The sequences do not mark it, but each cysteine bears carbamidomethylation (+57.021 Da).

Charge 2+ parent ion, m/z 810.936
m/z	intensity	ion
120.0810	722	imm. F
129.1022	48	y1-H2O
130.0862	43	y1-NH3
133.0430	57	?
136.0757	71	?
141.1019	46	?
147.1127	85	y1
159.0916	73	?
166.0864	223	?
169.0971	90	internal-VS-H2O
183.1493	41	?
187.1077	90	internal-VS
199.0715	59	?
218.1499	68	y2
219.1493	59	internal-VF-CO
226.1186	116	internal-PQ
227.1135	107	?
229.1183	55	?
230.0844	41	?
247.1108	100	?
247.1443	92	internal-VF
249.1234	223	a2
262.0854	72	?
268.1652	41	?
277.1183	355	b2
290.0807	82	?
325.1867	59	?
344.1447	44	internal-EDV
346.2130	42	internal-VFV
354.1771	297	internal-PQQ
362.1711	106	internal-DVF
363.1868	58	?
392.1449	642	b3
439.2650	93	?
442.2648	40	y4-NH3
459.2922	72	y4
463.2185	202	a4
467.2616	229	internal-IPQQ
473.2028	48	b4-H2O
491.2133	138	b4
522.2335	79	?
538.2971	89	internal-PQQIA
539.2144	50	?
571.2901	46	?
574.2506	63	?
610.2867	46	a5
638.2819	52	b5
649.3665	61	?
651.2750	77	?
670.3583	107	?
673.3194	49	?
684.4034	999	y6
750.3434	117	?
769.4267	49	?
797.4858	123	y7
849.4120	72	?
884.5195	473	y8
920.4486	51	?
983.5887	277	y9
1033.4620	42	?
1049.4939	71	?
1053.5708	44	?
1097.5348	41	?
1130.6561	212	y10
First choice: FEDVFVSIPQQIAK 99%
PTMs: none | Formula: C76H117N17O22 | Theoretical neutral mass: 1619.8559 Da | Matched intensity: 73% | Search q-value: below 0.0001 | Precursor neutral mass: 1619.857 Da | Order not shown by the fragments: F1-E2, P9-Q10, Q11-I12

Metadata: Sample species: Dicentrarchus labrax. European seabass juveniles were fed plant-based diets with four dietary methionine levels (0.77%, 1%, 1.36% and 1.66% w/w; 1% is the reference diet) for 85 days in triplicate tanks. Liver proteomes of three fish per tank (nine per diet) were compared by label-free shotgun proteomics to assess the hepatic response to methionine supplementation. Sample conditions: material: liver; time: 85 days of feeding. Peptides were produced with trypsin as the protease. MS used: Q Exactive.